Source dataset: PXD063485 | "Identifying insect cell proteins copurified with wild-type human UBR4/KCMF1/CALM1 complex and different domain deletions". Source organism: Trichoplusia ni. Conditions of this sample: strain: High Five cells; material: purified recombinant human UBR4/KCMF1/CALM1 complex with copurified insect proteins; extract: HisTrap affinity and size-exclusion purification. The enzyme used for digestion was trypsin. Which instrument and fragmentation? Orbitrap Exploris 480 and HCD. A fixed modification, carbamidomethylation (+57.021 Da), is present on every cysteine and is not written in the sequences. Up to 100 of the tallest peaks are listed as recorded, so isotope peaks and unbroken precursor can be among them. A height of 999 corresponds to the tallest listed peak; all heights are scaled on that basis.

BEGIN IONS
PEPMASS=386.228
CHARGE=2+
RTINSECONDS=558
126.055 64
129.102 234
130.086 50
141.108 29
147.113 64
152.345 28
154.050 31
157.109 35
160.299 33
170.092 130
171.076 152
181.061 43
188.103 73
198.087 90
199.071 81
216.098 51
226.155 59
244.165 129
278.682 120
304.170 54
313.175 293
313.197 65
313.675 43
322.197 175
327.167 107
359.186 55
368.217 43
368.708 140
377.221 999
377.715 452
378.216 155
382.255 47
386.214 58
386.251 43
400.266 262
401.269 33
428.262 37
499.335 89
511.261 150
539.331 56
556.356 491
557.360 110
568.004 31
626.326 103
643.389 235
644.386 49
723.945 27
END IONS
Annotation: [(129.10, "y1-H2O+"), (130.09, "y1-NH3+"), (147.11, "y1+"), (188.10, "a2+"), (198.09, "b2-H2O+"), (199.07, "b2-NH3+"), (216.10, "b2+"), (226.16, "y2-H2O+"), (244.17, "y2+"), (278.68, "y5++"), (304.17, "b6-H2O++"), (313.18, "b6++"), (313.20, "internal-GVR"), (313.68, "b6++ isotope"), (322.20, "y6++"), (377.22, "precursor-H2O++"), (377.72, "precursor-NH3++"), (378.22, "precursor-NH3++ isotope"), (382.26, "y3-H2O+"), (400.27, "y3+"), (401.27, "y3+ isotope"), (499.34, "y4+"), (511.26, "b5-NH3+"), (539.33, "y5-NH3+"), (556.36, "y5+"), (557.36, "y5+ isotope"), (643.39, "y6+")]
Best match: QSGVRPK
Reliability: near certain
Modified residues: none
Elemental formula: C32H58N12O10
Calculated mass: 770.4399 Da
Explained intensity: 79%
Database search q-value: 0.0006
Organism: Trichoplusia ni
Observed mass: 770.441 Da
Order not fixed by the main ion series: none